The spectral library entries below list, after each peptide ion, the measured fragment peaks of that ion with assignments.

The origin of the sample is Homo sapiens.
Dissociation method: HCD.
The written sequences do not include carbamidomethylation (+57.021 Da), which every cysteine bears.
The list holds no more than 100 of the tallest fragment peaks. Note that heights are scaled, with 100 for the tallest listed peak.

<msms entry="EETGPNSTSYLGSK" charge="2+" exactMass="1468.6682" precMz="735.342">
<mz>102.055 112.087 115.087 116.071 127.086 129.102 129.113 130.086 136.075 147.113 155.081 158.093 159.076 167.082 175.119 183.726 184.108 195.076 199.180 208.020 212.103 213.087 219.079 227.176 231.097 234.145 241.081 245.124 247.075 259.092 262.150 269.124 291.166 296.124 298.104 299.136 306.106 324.120 334.106 342.131 342.203 350.557 353.146 356.155 358.156 360.144 370.173 375.178 376.164 381.141 393.191 397.245 399.149 404.251 422.166 429.173 439.193 440.179 445.249 491.192 508.220 509.755 518.258 518.754 527.265 546.773 547.262 547.760 555.774 560.274 565.225 567.314 597.289 597.788 610.258 621.303 632.273 654.345 699.348 716.375 717.366 718.360 755.392 763.352 785.331 806.407 824.408 842.424 938.454 939.448 956.473 1035.504 1036.491 1053.520 1093.521 1110.541 1111.558 1193.596 1211.592</mz>
<intensity>11 4 2 2 10 10 1 7 3 14 7 8 8 7 34 3 7 10 10 2 24 13 4 4 34 11 22 20 3 32 6 8 52 3 4 4 2 16 2 18 32 2 7 3 2 2 3 2 9 11 100 3 9 26 2 2 3 2 3 14 4 3 10 19 46 6 3 4 9 3 2 16 2 4 2 2 2 30 4 11 22 9 33 2 2 4 4 48 3 8 27 3 9 44 2 36 17 2 17</intensity>
<ion>"a1" "" "" "" "int(GP-CO)" "y1-H2O" "" "y1-NH3" "imm Y" "y1" "int(GP)" "" "int(TG)" "" "" "" "int(PN-CO)" "" "" "" "int(PN)" "" "" "" "a2" "y2" "b2-H2O" "" "" "b2" "" "int(GPN)" "y3" "" "" "int(PNS)" "" "" "" "b3-H2O" "" "" "" "int(GPNS)" "" "b3" "int(TGPN)" "" "" "" "" "" "b4-H2O" "y4" "" "" "" "" "" "" "" "" "y10-H2O++" "y10-NH3++" "y10++" "y11-H2O++" "y11-NH3++" "" "y11++" "" "" "y5" "y12-H2O++" "y12-NH3++" "" "" "" "y6" "" "" "" "" "y7" "" "" "" "y8-H2O" "y8" "y9-H2O" "y9-NH3" "y9" "y10-H2O" "y10-NH3" "y10" "y11-NH3" "y11" "" "" "y12"</ion>
</msms>
Reliability: very strong

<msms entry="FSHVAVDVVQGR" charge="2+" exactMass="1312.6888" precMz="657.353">
<mz>102.056 110.072 111.069 112.088 116.072 120.081 129.103 130.087 133.044 136.076 138.067 147.113 158.093 159.114 164.119 166.062 171.113 173.093 175.120 197.105 201.124 203.102 207.087 207.113 208.073 209.140 223.157 225.099 228.135 232.141 237.136 249.161 251.104 253.094 260.200 277.156 286.142 290.162 294.183 306.156 308.174 310.168 320.173 324.171 333.671 336.146 340.669 342.156 343.175 344.172 346.176 352.163 354.157 357.216 360.200 364.189 372.168 385.208 395.207 423.201 435.710 443.243 453.227 457.232 459.267 471.236 480.711 483.260 484.279 514.279 540.218 540.303 542.274 544.349 558.338 583.818 591.300 596.833 633.250 633.753 638.318 639.338 639.836 641.344 648.347 648.852 673.365 704.372 730.385 756.370 772.434 819.407 831.439 832.460 843.470 844.636 890.441 930.517 942.540 1079.601</mz>
<intensity>3 65 1 1 3 12 13 6 1 17 6 12 3 1 1 3 3 2 6 3 1 1 1 2 1 20 1 14 1 3 19 13 1 3 1 6 1 4 8 1 2 5 4 5 1 10 2 1 1 2 5 5 26 1 4 3 61 3 4 1 1 10 1 5 5 17 3 1 1 1 4 30 11 2 17 8 1 1 1 1 3 2 3 4 3 3 23 3 1 3 26 3 4 1 100 1 3 4 47 1</intensity>
<ion>"" "imm H" "" "imm R-NH3" "" "imm F" "" "" "" "" "" "" "y1-NH3" "" "" "" "int(VA)" "" "y1" "int(SH-CO)" "" "" "int(SH-H2O)" "a2" "" "int(HV-CO)" "" "int(SH)" "int(VQ)" "y2" "int(HV)" "" "" "" "" "" "int(AVD)" "" "" "" "int(HVA)" "" "" "" "" "" "" "" "y3-NH3" "a3" "" "" "b3-H2O" "" "y3" "" "b3" "int(VAVD)" "int(SHVA)" "" "" "a4" "b4-H2O" "" "y4" "b4" "" "" "" "a5" "" "y10++" "b5" "" "y5" "y11++" "" "" "" "" "" "" "" "b6" "parent-H2O++" "parent-H2O++ 13C" "y6" "" "" "b7" "y7" "" "" "" "y8" "" "" "" "y9" "y10"</ion>
</msms>
Reliability: very strong

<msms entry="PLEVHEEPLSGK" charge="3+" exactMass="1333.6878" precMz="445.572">
<mz>110.072 129.103 130.087 147.113 149.045 167.056 183.150 186.124 201.124 204.135 211.145 215.140 223.065 225.044 237.136 243.135 251.156 267.109 273.156 274.664 280.167 288.662 291.167 298.176 324.989 339.187 340.188 341.019 342.997 348.168 353.183 359.030 366.178 373.211 378.143 396.151 403.707 404.253 417.705 429.089 439.257 439.724 448.729 451.268 466.232 479.263 483.291 495.224 498.263 501.305 545.274 548.324 553.778 562.785 576.315 606.258 608.304 610.321 612.336 619.327 624.259 630.349 705.359 721.317 737.350 741.380 759.390 816.390 834.400 896.450 947.487 995.519</mz>
<intensity>15 12 8 7 7 12 27 4 2 12 10 3 3 4 4 8 4 4 2 11 2 12 20 3 2 3 9 7 3 3 11 100 4 2 2 3 1 4 11 9 5 2 23 2 13 4 3 3 10 28 1 3 7 6 5 2 3 2 6 19 5 6 2 2 6 3 15 1 8 7 2 2</intensity>
<ion>"imm H" "y1-H2O" "y1-NH3" "y1" "" "" "a2" "y2-H2O" "int(LS)" "y2" "b2" "int(LE-CO)" "" "" "int(VH)" "int(LE)" "y5++" "int(HE)" "y3-H2O" "" "int(PLS-H2O)" "b5++" "y3" "int(PLS)" "" "" "b3" "" "" "int(EVH-H2O)" "b6++" "" "int(EVH)" "" "int(HEE-H2O)" "int(HEE)" "" "y4" "b7++" "" "b4" "y8-H2O++" "y8++" "" "b8++" "int(LEVH)" "y5-H2O" "int(EVHE)" "y9++" "y5" "" "a5" "y10-H2O++" "y10++" "b5" "" "" "y11-H2O++" "y6-H2O" "y11++" "" "y6" "b6" "" "" "y7-H2O" "y7" "b7-H2O" "b7" "y8" "" "y9"</ion>
</msms>
Reliability: very strong

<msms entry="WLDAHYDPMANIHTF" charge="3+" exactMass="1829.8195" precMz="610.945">
<mz>110.071 115.054 117.057 120.081 130.065 132.081 136.076 142.065 144.081 153.102 159.091 160.076 166.086 168.080 170.060 178.134 187.086 196.111 200.143 201.105 209.103 210.127 227.154 229.099 239.113 251.150 255.148 267.133 272.175 283.143 289.640 300.171 301.129 303.151 303.637 306.118 324.129 347.183 355.069 365.191 372.167 380.156 386.181 391.209 398.145 404.192 408.234 409.218 414.179 416.154 436.230 437.213 442.681 456.722 459.198 465.725 466.237 469.205 487.192 499.266 527.264 537.277 572.281 578.271 584.209 600.275 602.218 606.265 613.307 614.299 623.290 631.321 664.319 668.318 684.344 697.296 702.354 715.302 747.353 765.371 766.354 769.324 770.307 815.379 883.375 884.356 901.382 912.439 914.426 930.447 943.411 981.405 998.437 1015.407 1027.465 1045.472 1128.474 1130.472 1190.532 1241.572</mz>
<intensity>90 11 6 9 24 43 19 7 14 12 80 7 7 6 100 5 13 6 21 11 21 7 13 8 24 14 75 19 38 11 7 6 10 5 8 11 32 6 6 6 6 6 72 6 9 34 7 11 11 20 12 11 28 6 5 6 7 5 33 18 14 15 7 25 6 8 43 19 8 5 7 9 16 5 27 5 20 35 10 7 5 6 9 7 6 38 18 22 6 27 5 7 5 8 7 5 14 5 5 6</intensity>
<ion>"imm H" "" "" "imm F" "" "" "imm Y" "" "" "" "imm W" "" "y1" "" "" "" "" "" "" "" "" "" "" "" "" "" "" "y2" "a2" "" "" "b2" "" "" "" "" "int(DAH)" "" "" "int(NIH)" "int(AHY)" "" "y3-H2O" "" "" "y3" "" "" "int(PMAN)" "int(HYD)" "int(ANIH)" "int(LDAH)" "" "y8-H2O++" "" "y8++" "int(NIHT)" "" "int(DAHY)" "y4-H2O" "int(PMANI)" "" "" "" "" "" "" "" "y5-H2O" "" "b5" "y5" "int(PMANIH)" "" "y6-H2O" "" "y6" "" "" "" "" "" "" "y7-H2O" "b7-H2O" "" "b7" "y8-H2O" "" "y8" "" "" "b8" "" "y9-H2O" "y9" "" "" "y10-H2O" ""</ion>
</msms>
Reliability: very strong